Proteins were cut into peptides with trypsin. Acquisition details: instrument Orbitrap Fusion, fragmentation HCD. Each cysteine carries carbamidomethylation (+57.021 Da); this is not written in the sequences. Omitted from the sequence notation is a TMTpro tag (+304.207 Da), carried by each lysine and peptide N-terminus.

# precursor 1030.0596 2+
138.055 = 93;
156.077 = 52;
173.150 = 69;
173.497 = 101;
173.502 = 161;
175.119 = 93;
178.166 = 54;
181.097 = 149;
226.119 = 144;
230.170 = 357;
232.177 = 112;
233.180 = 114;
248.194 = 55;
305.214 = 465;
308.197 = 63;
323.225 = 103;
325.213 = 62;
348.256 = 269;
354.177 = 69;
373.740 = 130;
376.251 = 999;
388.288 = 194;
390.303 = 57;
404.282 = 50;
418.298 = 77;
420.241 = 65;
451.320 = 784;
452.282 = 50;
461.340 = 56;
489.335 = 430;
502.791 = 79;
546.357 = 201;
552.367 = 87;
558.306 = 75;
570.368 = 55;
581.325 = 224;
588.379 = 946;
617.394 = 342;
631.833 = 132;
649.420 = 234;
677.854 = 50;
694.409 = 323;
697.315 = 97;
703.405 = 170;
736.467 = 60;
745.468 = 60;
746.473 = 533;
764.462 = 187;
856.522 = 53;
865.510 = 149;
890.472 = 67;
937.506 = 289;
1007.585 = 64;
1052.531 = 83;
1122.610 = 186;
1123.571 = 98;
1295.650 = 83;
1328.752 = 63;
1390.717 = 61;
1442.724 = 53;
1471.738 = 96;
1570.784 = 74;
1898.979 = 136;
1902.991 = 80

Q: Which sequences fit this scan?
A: AIGAFTAADSFDHK
Certainty: near certain

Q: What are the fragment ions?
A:
451.32	y1
588.38	y2
703.41	y3
937.51	y5
1052.53	y6
1123.57	y7
1295.65	y9
1442.72	y10
1570.78	y12
376.25	b1
489.34	b2
546.36	b3
617.39	b4
764.46	b5
865.51	b6
1007.59	b8
1122.61	b9
1471.74	b12
570.37	y2-H2O
348.26	a1
461.34	a2
736.47	a5
305.21	cleaved tag

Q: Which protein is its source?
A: Parvalbumin alpha (Pvalb, P02625), residues 15 to 28.

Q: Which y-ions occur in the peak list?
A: y1, y2, y3, y5, y6, y7, y9, y10 and y12.

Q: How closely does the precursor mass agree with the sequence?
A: From the calculated m/z, 1030.0588, an error of +0.7 ppm follows.